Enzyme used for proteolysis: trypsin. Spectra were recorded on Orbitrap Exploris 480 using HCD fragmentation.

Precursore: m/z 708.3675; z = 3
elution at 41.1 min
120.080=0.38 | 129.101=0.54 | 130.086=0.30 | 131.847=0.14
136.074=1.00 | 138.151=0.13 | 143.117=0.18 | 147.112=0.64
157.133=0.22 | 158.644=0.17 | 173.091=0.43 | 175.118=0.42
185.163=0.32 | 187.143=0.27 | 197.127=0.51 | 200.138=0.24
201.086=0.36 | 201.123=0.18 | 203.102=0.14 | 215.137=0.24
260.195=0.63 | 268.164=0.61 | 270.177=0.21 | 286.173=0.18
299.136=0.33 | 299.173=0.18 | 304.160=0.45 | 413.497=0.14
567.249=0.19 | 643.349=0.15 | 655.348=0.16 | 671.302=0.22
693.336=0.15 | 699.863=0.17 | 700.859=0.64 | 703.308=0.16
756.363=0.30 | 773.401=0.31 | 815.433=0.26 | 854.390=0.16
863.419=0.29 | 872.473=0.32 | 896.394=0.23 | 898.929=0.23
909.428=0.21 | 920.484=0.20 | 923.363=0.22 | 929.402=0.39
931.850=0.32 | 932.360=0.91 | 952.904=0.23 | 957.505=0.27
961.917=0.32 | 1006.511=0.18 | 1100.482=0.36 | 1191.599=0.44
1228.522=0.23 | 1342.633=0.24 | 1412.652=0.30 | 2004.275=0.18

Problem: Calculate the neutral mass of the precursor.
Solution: 2122.081 Da, obtained as 3 × (m/z − 1.00728).

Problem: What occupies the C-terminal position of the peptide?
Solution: Arginine [R].

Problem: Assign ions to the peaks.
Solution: imm F 120.080, y1 175.118, a2 187.143, b2-18 197.127, b2 215.137, b3-18 268.164, int(VVA) 270.177, b3 286.173, y2 304.160, y11(2+) 671.302, y5 703.308, y13(2+) 756.363, y15-17(2+) 854.390, y7 929.402, y9 1100.482, y10 1228.522, y12 1412.652

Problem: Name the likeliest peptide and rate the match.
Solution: ITALNVVALQGNPEHFDER 99%